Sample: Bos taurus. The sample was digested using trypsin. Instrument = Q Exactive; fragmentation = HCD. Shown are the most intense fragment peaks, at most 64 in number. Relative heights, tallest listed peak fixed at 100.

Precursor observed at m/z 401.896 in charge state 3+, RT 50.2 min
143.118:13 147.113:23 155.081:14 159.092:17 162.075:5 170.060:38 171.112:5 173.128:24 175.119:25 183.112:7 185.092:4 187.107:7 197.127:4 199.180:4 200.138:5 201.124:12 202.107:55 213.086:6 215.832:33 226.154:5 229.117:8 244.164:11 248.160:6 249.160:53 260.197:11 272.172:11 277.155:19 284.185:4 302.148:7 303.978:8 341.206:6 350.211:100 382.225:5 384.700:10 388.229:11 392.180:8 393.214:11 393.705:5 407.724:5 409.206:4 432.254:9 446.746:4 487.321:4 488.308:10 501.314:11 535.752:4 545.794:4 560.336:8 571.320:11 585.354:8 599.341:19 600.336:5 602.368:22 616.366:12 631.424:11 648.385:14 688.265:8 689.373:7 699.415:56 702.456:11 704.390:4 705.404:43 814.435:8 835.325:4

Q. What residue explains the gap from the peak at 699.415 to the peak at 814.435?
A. A difference of 115.020 is observed; it matches aspartate (D), residue mass 115.027.

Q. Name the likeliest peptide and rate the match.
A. LYLDPGLREK
Chance of being right: 99%

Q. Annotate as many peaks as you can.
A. y6^2+ 350.21 | y6 699.42 | a2 249.16 | y1 147.11 | y5 602.37 | b2 277.16 | y3 432.25 | internal-YLD 392.18 | y7 814.44 | y6-18^2+ 341.21 | y7^2+ 407.72 | y9^2+ 545.79

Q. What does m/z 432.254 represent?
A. Ion: y3. m/z: 432.254. Corresponds to the last 3 residues (REK), charge 1+.

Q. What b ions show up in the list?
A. b2.

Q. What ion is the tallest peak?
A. m/z 350.211, ion y6^2+, the last 6 residues (PGLREK), charge 2+.